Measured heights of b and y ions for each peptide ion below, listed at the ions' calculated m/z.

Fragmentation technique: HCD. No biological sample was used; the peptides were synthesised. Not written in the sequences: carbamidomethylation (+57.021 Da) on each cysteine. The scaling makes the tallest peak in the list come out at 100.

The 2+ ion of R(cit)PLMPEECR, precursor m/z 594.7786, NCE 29
175.119 -> 2 [y(1)]
335.150 -> 5 [y(2)]
345.647 -> 6 [y(5) 2+]
368.229 -> 4 [b(3)]
411.168 -> 3 [y(6) 2+]
464.192 -> 3 [y(3)]
499.270 -> 3 [b(4)]
516.236 -> 34 [y(8) 2+]
593.235 -> 2 [y(4)]
690.288 -> 100 [y(5)]
821.328 -> 28 [y(6)]
934.412 -> 17 [y(7)]
1031.465 -> 10 [y(8)]

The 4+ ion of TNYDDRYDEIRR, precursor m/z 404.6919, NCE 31
175.119 -> 27 [y(1)]
216.098 -> 10 [b(2)]
222.656 -> 96 [y(3) 2+]
287.177 -> 60 [y(4) 2+]
331.220 -> 2 [y(2)]
336.518 -> 28 [y(7) 3+]
344.690 -> 4 [y(5) 2+]
374.860 -> 100 [y(8) 3+]
413.202 -> 26 [y(9) 3+]
426.222 -> 14 [y(6) 2+]
467.557 -> 67 [y(10) 3+]
504.273 -> 3 [y(7) 2+]
505.571 -> 38 [y(11) 3+]
561.786 -> 5 [y(8) 2+]
573.347 -> 2 [y(4)]
619.300 -> 5 [y(9) 2+]

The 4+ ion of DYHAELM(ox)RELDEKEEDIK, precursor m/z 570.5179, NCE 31
147.113 -> 41 [y(1)]
260.197 -> 100 [y(2)]
279.098 -> 4 [b(2)]
375.224 -> 4 [y(3)]
381.206 -> 9 [y(6) 2+]
416.156 -> 32 [b(3)]
445.727 -> 50 [y(7) 2+]
487.194 -> 7 [b(4)]
504.266 -> 12 [y(4)]
516.732 -> 1 [b(8) 2+]
555.278 -> 8 [y(13) 3+]
581.253 -> 28 [b(9) 2+]
598.293 -> 5 [y(14) 3+]
616.236 -> 5 [b(5)]
621.972 -> 16 [y(15) 3+]
633.309 -> 32 [y(5)]
635.616 -> 12 [b(15) 3+]
637.795 -> 15 [b(10) 2+]
667.658 -> 27 [y(16) 3+]
673.958 -> 55 [b(16) 3+]
695.309 -> 75 [b(11) 2+]
711.653 -> 5 [b(17) 3+]
729.320 -> 4 [b(6)]
759.830 -> 19 [b(12) 2+]
761.404 -> 5 [y(6)]
823.878 -> 3 [b(13) 2+]

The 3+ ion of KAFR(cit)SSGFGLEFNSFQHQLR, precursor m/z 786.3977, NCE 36
175.119 -> 49 [y(1)]
200.139 -> 11 [b(2)]
277.164 -> 20 [y(4) 2+]
288.203 -> 36 [y(2)]
341.193 -> 3 [y(5) 2+]
347.208 -> 16 [b(3)]
416.262 -> 53 [y(3)]
458.243 -> 17 [y(7) 2+]
470.238 -> 3 [b(9) 2+]
515.265 -> 12 [y(8) 2+]
553.320 -> 100 [y(4)]
588.799 -> 25 [y(9) 2+]
653.320 -> 4 [y(10) 2+]
681.379 -> 76 [y(5)]
709.862 -> 7 [y(11) 2+]
735.378 -> 11 [b(7)]
738.373 -> 10 [y(12) 2+]
765.373 -> 4 [b(14) 2+]
811.907 -> 4 [y(13) 2+]
828.448 -> 58 [y(6)]
840.418 -> 5 [y(14) 2+]
882.447 -> 8 [b(8)]
883.934 -> 4 [y(15) 2+]
915.480 -> 84 [y(7)]
927.450 -> 14 [y(16) 2+]
939.468 -> 38 [b(9)]
1029.522 -> 91 [y(8)]
1052.552 -> 10 [b(10)]
1176.591 -> 67 [y(9)]
1181.595 -> 12 [b(11)]
1305.633 -> 36 [y(10)]
1418.718 -> 8 [y(11)]
1475.739 -> 14 [y(12)]

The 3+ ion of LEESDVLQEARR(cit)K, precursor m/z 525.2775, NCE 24
147.113 -> 2 [y(1)]
243.134 -> 36 [b(2)]
372.177 -> 3 [b(3)]
451.264 -> 2 [y(7) 2+]
500.799 -> 3 [y(8) 2+]
558.312 -> 4 [y(9) 2+]
601.828 -> 18 [y(10) 2+]
666.349 -> 100 [y(11) 2+]
730.871 -> 35 [y(12) 2+]

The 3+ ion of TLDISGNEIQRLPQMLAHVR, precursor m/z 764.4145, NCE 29
175.119 -> 1 [y(1)]
215.139 -> 14 [b(2)]
330.166 -> 28 [b(3)]
411.246 -> 1 [y(3)]
443.250 -> 1 [b(4)]
476.263 -> 2 [y(8) 2+]
610.856 -> 2 [y(10) 2+]
614.320 -> 2 [b(11) 2+]
674.885 -> 7 [y(11) 2+]
726.408 -> 1 [y(6)]
731.427 -> 6 [y(12) 2+]
795.948 -> 6 [y(13) 2+]
852.970 -> 7 [y(14) 2+]
854.466 -> 1 [y(7)]
881.481 -> 38 [y(15) 2+]
924.997 -> 82 [y(16) 2+]
951.519 -> 14 [y(8)]
981.539 -> 27 [y(17) 2+]
1039.052 -> 100 [y(18) 2+]
1095.594 -> 2 [y(19) 2+]

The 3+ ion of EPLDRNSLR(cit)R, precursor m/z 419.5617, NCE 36
175.119 -> 100 [y(1)]
332.204 -> 21 [y(2)]
401.736 -> 32 [y(6) 2+]
445.288 -> 11 [y(3)]
459.249 -> 36 [y(7) 2+]
515.791 -> 38 [y(8) 2+]
532.320 -> 9 [y(4)]
564.318 -> 3 [y(9) 2+]
611.315 -> 7 [b(5)]
646.363 -> 7 [y(5)]

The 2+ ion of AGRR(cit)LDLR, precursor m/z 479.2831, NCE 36
129.066 -> 2 [b(2)]
175.119 -> 19 [y(1)]
285.167 -> 6 [b(3)]
288.203 -> 100 [y(2)]
403.230 -> 3 [y(3)]
516.314 -> 3 [y(4)]
670.363 -> 27 [b(6)]

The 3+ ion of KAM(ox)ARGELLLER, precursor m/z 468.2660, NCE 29
175.119 -> 16 [y(1)]
304.162 -> 4 [y(2)]
380.692 -> 3 [b(7) 2+]
417.246 -> 9 [y(3)]
437.234 -> 3 [b(8) 2+]
493.776 -> 7 [b(9) 2+]
528.812 -> 9 [y(9) 2+]
530.330 -> 8 [y(4)]
550.318 -> 2 [b(10) 2+]
602.329 -> 31 [y(10) 2+]
614.840 -> 3 [b(11) 2+]
631.334 -> 2 [b(6)]
637.848 -> 100 [y(11) 2+]
829.478 -> 3 [y(7)]

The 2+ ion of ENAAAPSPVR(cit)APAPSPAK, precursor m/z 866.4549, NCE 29
147.113 -> 1 [y(1)]
244.093 -> 11 [b(2)]
315.130 -> 29 [b(3)]
315.203 -> 10 [y(3)]
386.167 -> 33 [b(4)]
402.235 -> 1 [y(4)]
457.204 -> 31 [b(5)]
499.287 -> 15 [y(5)]
546.314 -> 18 [y(11) 2+]
554.257 -> 1 [b(6)]
570.325 -> 2 [y(6)]
589.830 -> 3 [y(12) 2+]
638.356 -> 37 [y(13) 2+]
641.289 -> 2 [b(7)]
667.377 -> 35 [y(7)]
673.875 -> 17 [y(14) 2+]
738.414 -> 28 [y(8)]
837.410 -> 2 [b(9)]
895.500 -> 6 [y(9)]
994.568 -> 1 [y(10)]
1091.621 -> 20 [y(11)]
1178.653 -> 5 [y(12)]
1275.706 -> 100 [y(13)]
1346.743 -> 12 [y(14)]
1417.780 -> 3 [y(15)]

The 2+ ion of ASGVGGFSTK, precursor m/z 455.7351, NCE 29
147.113 -> 3 [y(1)]
159.076 -> 23 [b(2)]
216.098 -> 10 [b(3)]
248.160 -> 3 [y(2)]
315.166 -> 7 [b(4)]
335.193 -> 7 [y(3)]
348.190 -> 5 [y(7) 2+]
539.282 -> 13 [y(5)]
596.304 -> 100 [y(6)]
695.372 -> 11 [y(7)]
752.394 -> 53 [y(8)]
839.426 -> 11 [y(9)]

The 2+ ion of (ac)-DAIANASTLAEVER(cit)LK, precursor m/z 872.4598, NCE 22
147.113 -> 13 [y(1)]
229.082 -> 8 [b(2)]
260.197 -> 21 [y(2)]
342.166 -> 74 [b(3)]
413.203 -> 71 [b(4)]
417.282 -> 14 [y(3)]
527.246 -> 27 [b(5)]
546.325 -> 14 [y(4)]
598.283 -> 100 [b(6)]
645.393 -> 26 [y(5)]
685.315 -> 8 [b(7)]
774.436 -> 50 [y(6)]
845.473 -> 87 [y(7)]
899.447 -> 24 [b(9)]
958.557 -> 31 [y(8)]
970.484 -> 30 [b(10)]
1059.604 -> 36 [y(9)]
1099.527 -> 11 [b(11)]
1146.636 -> 81 [y(10)]
1217.674 -> 39 [y(11)]
1331.717 -> 42 [y(12)]
1402.754 -> 40 [y(13)]